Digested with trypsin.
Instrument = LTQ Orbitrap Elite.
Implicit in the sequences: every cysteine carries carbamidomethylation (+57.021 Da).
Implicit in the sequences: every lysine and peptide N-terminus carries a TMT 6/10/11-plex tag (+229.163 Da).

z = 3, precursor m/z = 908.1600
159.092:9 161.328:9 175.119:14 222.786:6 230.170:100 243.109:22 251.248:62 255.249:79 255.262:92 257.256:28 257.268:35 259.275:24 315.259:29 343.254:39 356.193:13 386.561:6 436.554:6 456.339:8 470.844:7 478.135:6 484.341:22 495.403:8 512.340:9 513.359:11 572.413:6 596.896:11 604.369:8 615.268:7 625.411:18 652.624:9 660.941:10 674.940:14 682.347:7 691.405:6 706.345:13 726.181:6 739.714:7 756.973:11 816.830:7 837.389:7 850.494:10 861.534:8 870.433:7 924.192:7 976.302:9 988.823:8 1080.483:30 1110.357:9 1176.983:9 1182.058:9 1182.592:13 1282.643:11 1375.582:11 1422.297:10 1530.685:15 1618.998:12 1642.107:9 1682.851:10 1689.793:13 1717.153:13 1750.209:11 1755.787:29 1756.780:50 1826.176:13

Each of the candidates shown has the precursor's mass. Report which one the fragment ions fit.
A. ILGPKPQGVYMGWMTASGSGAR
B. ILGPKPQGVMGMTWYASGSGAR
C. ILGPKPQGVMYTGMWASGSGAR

Answer: A (ILGPKPQGVYMGWMTASGSGAR).

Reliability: 0.99
Assignments:
* 175.119 = y1
* 706.345 = y8
* 837.389 = y9
* 1080.483 = y11
* 1530.685 = y15
* 1755.787 = y17
* 343.254 = b1
* 456.339 = b2
* 513.359 = b3
* 484.341 = b5^2
* 596.896 = b7^2
* 625.411 = b8^2
* 674.940 = b9^2
* 850.494 = b12^2
* 315.259 = a1
* 512.340 = internal GPK
* 159.092 = imm. W
* 230.170 = cleaved tag
* 1756.780 = y17 isotope